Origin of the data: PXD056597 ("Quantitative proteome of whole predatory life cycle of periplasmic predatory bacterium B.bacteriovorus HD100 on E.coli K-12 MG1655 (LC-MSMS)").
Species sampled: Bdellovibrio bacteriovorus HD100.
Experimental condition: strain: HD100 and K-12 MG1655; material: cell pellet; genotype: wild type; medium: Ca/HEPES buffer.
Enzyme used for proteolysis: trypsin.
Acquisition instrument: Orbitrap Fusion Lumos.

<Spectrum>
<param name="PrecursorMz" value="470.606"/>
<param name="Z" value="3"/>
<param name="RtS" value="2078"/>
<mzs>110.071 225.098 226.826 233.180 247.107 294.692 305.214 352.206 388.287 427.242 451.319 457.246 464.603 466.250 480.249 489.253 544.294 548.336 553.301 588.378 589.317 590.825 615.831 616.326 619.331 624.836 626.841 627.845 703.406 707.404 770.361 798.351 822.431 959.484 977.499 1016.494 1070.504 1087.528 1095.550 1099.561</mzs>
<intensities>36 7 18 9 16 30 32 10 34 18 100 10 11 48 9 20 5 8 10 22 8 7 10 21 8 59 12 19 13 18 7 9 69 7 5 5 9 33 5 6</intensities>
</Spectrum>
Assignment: [TMTpro]-TM[Oxidation]TPAHK[TMTpro], probability 70%
Peak labels:
| m/z | ion |
|---|---|
| 110.071 | immonium H |
| 294.692 | y2^2 |
| 305.214 | tag ion |
| 451.319 | y1 |
| 464.603 | parent-H2O^3 |
| 480.249 | b6^2 |
| 553.301 | b2 |
| 588.378 | y2 |
| 822.431 | b5 |
| 959.484 | b6 |